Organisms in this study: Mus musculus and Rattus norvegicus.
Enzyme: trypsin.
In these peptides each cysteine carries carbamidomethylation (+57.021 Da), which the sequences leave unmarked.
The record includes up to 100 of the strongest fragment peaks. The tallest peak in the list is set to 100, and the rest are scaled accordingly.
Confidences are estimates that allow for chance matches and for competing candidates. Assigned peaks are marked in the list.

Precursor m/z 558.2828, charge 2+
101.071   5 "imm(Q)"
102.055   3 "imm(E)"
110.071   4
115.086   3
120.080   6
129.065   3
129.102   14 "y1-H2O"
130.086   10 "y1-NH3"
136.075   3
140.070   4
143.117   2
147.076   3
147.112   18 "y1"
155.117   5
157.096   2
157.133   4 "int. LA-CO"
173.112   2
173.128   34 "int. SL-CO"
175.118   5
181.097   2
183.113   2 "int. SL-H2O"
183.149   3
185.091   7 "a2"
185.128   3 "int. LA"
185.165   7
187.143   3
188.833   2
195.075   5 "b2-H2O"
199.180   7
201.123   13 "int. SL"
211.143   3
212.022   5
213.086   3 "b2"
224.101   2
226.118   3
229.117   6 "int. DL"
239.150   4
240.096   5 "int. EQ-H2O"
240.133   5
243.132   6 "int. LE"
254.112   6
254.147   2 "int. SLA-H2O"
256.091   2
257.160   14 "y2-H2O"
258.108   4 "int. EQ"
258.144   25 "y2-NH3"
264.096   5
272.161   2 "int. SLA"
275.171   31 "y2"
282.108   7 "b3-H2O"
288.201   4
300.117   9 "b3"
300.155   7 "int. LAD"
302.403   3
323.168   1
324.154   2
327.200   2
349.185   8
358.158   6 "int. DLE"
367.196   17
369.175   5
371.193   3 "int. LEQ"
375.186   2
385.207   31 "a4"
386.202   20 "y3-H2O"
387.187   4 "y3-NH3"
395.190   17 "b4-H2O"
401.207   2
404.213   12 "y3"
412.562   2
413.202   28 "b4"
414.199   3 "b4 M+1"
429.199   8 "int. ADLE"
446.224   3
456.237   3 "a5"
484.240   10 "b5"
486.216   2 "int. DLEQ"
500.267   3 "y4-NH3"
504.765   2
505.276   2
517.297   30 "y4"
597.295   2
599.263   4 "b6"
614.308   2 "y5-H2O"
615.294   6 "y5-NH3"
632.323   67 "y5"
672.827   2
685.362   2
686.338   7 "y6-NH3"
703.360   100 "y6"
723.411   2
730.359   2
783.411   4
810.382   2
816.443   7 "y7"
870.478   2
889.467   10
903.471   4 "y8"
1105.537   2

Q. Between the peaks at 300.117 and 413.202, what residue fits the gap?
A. The distance between the peaks is 113.085, which fits the residue mass of leucine or isoleucine (L/I), 113.084.

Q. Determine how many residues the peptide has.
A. Peptide length = 10 residues.

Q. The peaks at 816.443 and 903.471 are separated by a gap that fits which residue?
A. It works out to 87.028, which fits serine (S) (residue mass 87.032).

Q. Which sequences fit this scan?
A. {"[-17.0265]-QTSLADLEQK": 0.99}

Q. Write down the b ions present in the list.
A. b2, b3, b4, b5 and b6.

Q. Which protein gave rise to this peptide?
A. Protein bassoon (Bsn, O88737, Mus musculus), residues 3156 to 3165; the same sequence is also encoded elsewhere (other genes: 1).

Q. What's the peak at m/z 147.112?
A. The annotation at m/z 147.112 is y1, which stands for the last residue (K), charge 1+.